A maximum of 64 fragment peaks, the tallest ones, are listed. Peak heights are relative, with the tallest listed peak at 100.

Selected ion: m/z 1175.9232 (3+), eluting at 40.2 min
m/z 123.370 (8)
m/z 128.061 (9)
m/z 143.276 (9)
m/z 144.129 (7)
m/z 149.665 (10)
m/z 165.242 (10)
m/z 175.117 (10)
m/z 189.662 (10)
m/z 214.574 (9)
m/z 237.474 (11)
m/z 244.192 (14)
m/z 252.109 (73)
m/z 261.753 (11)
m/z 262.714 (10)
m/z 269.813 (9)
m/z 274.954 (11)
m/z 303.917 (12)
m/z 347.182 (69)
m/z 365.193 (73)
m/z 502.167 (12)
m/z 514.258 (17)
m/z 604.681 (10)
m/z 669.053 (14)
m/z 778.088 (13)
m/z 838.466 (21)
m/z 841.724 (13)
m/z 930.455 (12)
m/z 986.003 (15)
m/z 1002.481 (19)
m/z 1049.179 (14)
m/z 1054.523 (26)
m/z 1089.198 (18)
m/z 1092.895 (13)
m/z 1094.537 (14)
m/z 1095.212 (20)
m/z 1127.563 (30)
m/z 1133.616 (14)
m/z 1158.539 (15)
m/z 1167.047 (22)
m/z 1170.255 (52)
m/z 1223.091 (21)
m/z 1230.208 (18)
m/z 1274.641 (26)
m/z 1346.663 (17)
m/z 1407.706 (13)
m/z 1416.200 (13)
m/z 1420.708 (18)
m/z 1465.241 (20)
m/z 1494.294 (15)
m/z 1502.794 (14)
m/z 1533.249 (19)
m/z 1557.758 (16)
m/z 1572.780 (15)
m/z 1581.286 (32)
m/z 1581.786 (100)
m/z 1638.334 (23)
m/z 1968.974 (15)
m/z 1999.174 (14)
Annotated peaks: y8 (838.466) | y20 (1968.974) | y30 2+ (1581.286) | y30 3+ (1054.523) | b2 (252.109) | b3 (365.193) | b9 2+ (514.258) | b12 (1420.708) | b13 (1557.758) | b19 2+ (1002.481) | b23 2+ (1223.091) | y30-NH3 2+ (1572.780) | b3-H2O (347.182) | p-NH3 3+ (1170.255) | y30 2+ iso1 (1581.786)
Suggested sequence: HNLPHNSLNFVFHGGSGSTAQEIKDSVSYGVVK - probable, 90%
Formula: C156H237N45O49
Matched intensity: 49%
Protein: Fructose-bisphosphate aldolase class 2 (fbaA, P0AB72)
Residues: 253-285
Taxon: Escherichia coli
Residues the ladder does not order: H1-N2, P4-N9, F10-F12, G14-T19, A20-I23, K24-D25, S26-K33

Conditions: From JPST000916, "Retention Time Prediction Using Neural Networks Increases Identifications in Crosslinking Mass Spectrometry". Organism: Escherichia coli. The proteins had been digested by trypsin. The instrument was Q Exactive.